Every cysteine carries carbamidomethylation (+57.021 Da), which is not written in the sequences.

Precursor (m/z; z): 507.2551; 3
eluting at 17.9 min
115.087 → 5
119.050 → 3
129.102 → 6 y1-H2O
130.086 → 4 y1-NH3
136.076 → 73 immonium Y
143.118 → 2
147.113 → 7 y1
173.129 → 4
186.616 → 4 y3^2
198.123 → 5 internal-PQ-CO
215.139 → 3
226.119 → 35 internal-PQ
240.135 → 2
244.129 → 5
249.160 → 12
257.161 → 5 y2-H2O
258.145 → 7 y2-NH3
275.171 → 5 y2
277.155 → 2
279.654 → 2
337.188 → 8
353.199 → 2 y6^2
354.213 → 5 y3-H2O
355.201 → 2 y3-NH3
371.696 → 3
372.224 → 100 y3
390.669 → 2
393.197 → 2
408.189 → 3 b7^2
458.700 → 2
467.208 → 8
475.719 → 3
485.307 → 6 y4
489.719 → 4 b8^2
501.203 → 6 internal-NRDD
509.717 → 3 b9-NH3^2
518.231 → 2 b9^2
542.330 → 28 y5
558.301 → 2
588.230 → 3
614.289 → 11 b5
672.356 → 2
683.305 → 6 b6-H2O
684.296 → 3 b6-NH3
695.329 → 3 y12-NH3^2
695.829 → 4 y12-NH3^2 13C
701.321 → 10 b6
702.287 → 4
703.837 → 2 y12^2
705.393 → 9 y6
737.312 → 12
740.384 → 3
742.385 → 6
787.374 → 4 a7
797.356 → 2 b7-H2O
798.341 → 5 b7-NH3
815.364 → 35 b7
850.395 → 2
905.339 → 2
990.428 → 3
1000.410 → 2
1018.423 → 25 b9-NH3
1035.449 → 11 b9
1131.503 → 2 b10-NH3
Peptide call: LNRDDSNYGIPQK 0.99
Molecular formula: C64H102N20O23 | Monoisotopic mass: 1518.7427 Da | Mass error: +0.5 ppm | Backbone bonds with an ion: 9 of 12 | Species: Nezara viridula

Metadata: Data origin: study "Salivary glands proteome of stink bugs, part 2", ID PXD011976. Organism: Nezara viridula. Protease for the digest: trypsin. For these measurements the instrument was Q Exactive Plus.